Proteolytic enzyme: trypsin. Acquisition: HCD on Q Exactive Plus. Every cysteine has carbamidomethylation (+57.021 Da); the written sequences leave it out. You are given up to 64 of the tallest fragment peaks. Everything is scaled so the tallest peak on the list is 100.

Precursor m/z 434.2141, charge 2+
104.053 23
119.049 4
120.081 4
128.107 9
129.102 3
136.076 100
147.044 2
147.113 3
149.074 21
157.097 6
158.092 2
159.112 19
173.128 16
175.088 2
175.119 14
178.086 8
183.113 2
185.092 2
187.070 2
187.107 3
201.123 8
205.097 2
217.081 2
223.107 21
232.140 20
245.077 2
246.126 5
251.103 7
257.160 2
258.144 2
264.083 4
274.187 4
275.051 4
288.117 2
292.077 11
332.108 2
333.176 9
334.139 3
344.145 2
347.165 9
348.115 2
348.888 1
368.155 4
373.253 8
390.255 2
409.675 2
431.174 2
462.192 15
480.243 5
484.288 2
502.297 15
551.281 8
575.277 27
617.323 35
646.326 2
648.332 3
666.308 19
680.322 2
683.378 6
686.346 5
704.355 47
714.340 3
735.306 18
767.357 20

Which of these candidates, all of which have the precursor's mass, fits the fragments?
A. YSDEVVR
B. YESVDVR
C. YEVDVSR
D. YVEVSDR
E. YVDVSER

Best fit: A
How many b and y ions match? 7 for A, 3 for B, 2 for C, 2 for D and 2 for E.

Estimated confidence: 99%
Ion assignments:
imm. Y	136.076
y1-NH3	158.092
y1	175.119
int DE-CO	217.081
a2	223.107
int DE	245.077
b2	251.103
y2-NH3	257.160
y2	274.187
int SDE	332.108
int DEV	344.145
b3-H2O	348.115
y3	373.253
int SDEV	431.174
y4-H2O	484.288
y4	502.297
y5	617.323
y6-H2O	686.346
y6	704.355